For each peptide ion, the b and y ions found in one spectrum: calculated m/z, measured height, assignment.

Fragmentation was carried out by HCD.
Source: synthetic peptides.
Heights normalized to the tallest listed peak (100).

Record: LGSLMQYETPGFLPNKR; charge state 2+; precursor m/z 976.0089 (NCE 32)
171.1128	5	b2
175.1190	12	y1
258.1448	23	b3
303.2139	3	y2
371.2289	7	b4
417.2568	2	y3
464.7718	2	y8(2+)
502.2694	5	b5
514.3096	46	y4
627.3937	14	y5
630.3279	5	b6
661.3486	2	y11(2+)
725.3779	4	y12(2+)
774.4621	3	y6
790.8981	7	y13(2+)
793.3913	4	b7
831.4835	8	y7
847.4402	2	y14(2+)
890.9562	2	y15(2+)
919.4669	4	y16(2+)
922.4339	3	b8
928.5363	100	y8
1023.4816	4	b9
1029.5840	40	y9
1158.6266	37	y10
1321.6899	48	y11
1449.7485	24	y12
1580.7889	15	y13

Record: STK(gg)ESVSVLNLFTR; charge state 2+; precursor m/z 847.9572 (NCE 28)
175.1190	6	y1
189.0870	2	b2
276.1666	10	y2
423.2350	18	y3
431.2249	31	b3
536.3191	11	y4
560.2675	21	b4
647.2995	9	b5
650.3621	27	y5
746.3679	24	b6
753.9174	48	y12(2+)
763.4461	43	y6
804.4412	7	y13(2+)
833.4000	8	b7
862.5145	22	y7
932.4683	9	b8
949.5466	100	y8
1045.5524	8	b9
1048.6150	31	y9
1135.6470	81	y10
1264.6896	59	y11
1272.6794	6	b11
1419.7478	2	b12

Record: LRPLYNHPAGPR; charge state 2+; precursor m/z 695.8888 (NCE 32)
175.1190	10	y1
270.1924	49	b2
272.1717	3	y2
329.1932	5	y3
447.7509	5	b7(2+)
497.2831	16	y5
531.7958	5	b9(2+)
560.3065	5	b10(2+)
561.2961	37	y10(2+)
634.3420	6	y6
639.3467	7	y11(2+)
748.3849	6	y7
757.4355	8	b6
894.4944	19	b7
911.4482	11	y8
1062.5844	7	b9
1121.5851	100	y10

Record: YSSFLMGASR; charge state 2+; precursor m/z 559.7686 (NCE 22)
175.1190	7	y1
251.1026	61	b2
261.1287	9	y5(2+)
262.1510	7	y2
333.1881	9	y3
338.1347	9	b3
390.2096	63	y4
391.2049	11	y7(2+)
434.7209	13	y8(2+)
485.2031	7	b4
521.2501	91	y5
598.2871	17	b5
634.3341	65	y6
729.3276	11	b6
781.4025	28	y7
868.4346	100	y8
955.4666	30	y9

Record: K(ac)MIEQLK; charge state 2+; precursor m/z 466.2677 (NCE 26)
147.1128	18	y1
260.1969	9	y2
302.1533	32	b2
388.2554	8	y3
415.2374	12	b3
517.2980	26	y4
544.2800	4	b4
630.3821	100	y5
672.3385	6	b5
761.4226	42	y6
785.4226	4	b6

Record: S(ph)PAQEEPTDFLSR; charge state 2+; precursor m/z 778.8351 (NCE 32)
175.1190	8	y1
262.1510	9	y2
265.0584	12	b2
336.0955	20	b3
375.2350	7	y3
418.2191	13	y7(2+)
464.1541	4	b4
522.3035	28	y4
593.1967	3	b5
611.2910	7	y10(2+)
637.3304	8	y5
695.3359	5	y12(2+)
738.3781	4	y6
835.4308	100	y7
964.4734	44	y8
1093.5160	56	y9
1221.5746	93	y10
1292.6117	10	y11

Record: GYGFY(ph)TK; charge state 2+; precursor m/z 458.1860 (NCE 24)
221.0921	16	b2
248.1605	2	y2
278.1135	5	b3
348.1436	2	y5(2+)
429.6753	7	y6(2+)
491.1902	10	y3
638.2585	9	y4
695.2800	100	y5

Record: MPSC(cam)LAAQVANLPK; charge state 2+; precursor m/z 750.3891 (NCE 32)
147.1128	16	y1
229.1005	14	b2
244.1656	100	y2
316.1326	24	b3
357.2496	15	y3
471.2926	18	y4
476.1632	16	b4
542.3297	26	y5
589.2473	5	b5
641.3981	15	y6
660.2844	9	b6
684.8688	22	y13(2+)
731.3215	4	b7
769.4567	18	y7
840.4938	42	y8
859.3801	19	b8
911.5309	70	y9
958.4485	5	b9
1024.6150	26	y10
1029.4856	4	b10
1143.5286	13	b11
1184.6456	16	y11
1256.6125	9	b12
1271.6776	28	y12
1368.7303	5	y13

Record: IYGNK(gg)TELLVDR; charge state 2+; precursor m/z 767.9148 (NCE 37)
175.1190	57	y1
277.1547	11	b2
290.1459	22	y2
334.1761	4	b3
389.2143	21	y3
396.2060	3	b6(2+)
502.2984	34	y4
544.3090	5	y8(2+)
601.3304	4	y9(2+)
615.3824	38	y5
744.4250	45	y6
845.4727	100	y7
1033.5312	4	b8
1087.6106	25	y8
1201.6536	11	y9
1258.6750	52	y10
1421.7383	10	y11

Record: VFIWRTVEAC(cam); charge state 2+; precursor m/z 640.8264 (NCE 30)
179.0485	100	y1
247.1441	78	b2
250.0856	50	y2
360.2282	9	b3
379.1282	6	y3
579.2443	2	y5
702.4086	8	b5
735.3454	19	y6
803.4563	8	b6
902.5247	17	b7
921.4247	84	y7
1031.5673	50	b8
1034.5088	89	y8
1102.6044	25	b9
1181.5771	15	y9

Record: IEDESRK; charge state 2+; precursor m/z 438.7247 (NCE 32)
147.1128	7	y1
243.1339	24	b2
317.6614	7	y5(2+)
358.1609	3	b3
382.1827	15	y6(2+)
390.2459	20	y3
519.2885	26	y4
634.3155	100	y5
763.3581	95	y6

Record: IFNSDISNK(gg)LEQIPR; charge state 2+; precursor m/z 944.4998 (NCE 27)
175.1190	7	y1
261.1598	20	b2
272.1717	100	y2
375.2027	11	b3
385.2558	24	y3
462.2347	4	b4
513.3143	22	y4
577.2617	33	b5
642.3569	38	y5
690.3457	10	b6
755.4410	36	y6
757.4021	17	y12(2+)
777.3777	4	b7
814.4235	40	y13(2+)
887.9578	35	y14(2+)
997.5789	20	y7
1111.6218	30	y8
1133.5586	12	b9
1198.6538	99	y9
1246.6426	7	b10
1311.7379	27	y10
1375.6852	4	b11
1426.7649	17	y11
1503.7438	5	b12
1513.7969	15	y12
1616.8279	13	b13
1627.8398	13	y13

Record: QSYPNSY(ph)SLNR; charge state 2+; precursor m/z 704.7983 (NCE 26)
175.1190	4	y1
216.0979	10	b2
289.1619	3	y2
379.1612	16	b3
402.2459	1	y3
489.2780	4	y4
515.7213	100	y8(2+)
597.2530	26	y9(2+)
640.7690	5	y10(2+)
732.3076	6	y5
819.3397	10	y6
933.3826	9	y7
1030.4353	68	y8
1193.4987	7	y9
1280.5308	2	y10

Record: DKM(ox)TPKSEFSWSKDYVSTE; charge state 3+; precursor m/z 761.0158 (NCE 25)
148.0604	88	y1
244.1292	21	b2
249.1081	100	y2
336.1401	42	y3
391.1646	4	b3
435.2086	4	y4
467.2209	8	b8(2+)
492.2122	21	b4
540.7551	12	b9(2+)
584.2712	12	b10(2+)
677.3108	21	b11(2+)
717.3600	8	b6
720.8268	8	b12(2+)
784.8743	8	b13(2+)
841.3938	4	y7
842.3878	17	b14(2+)
895.4176	12	y15(2+)
923.9194	29	b15(2+)
928.4258	25	y8
933.4346	8	b8
945.9415	8	y16(2+)
973.4537	100	b16(2+)
1016.9697	62	b17(2+)
1019.4592	12	y17(2+)
1067.4935	25	b18(2+)
1080.5031	4	b9
1114.5051	8	y9
1201.5371	4	y10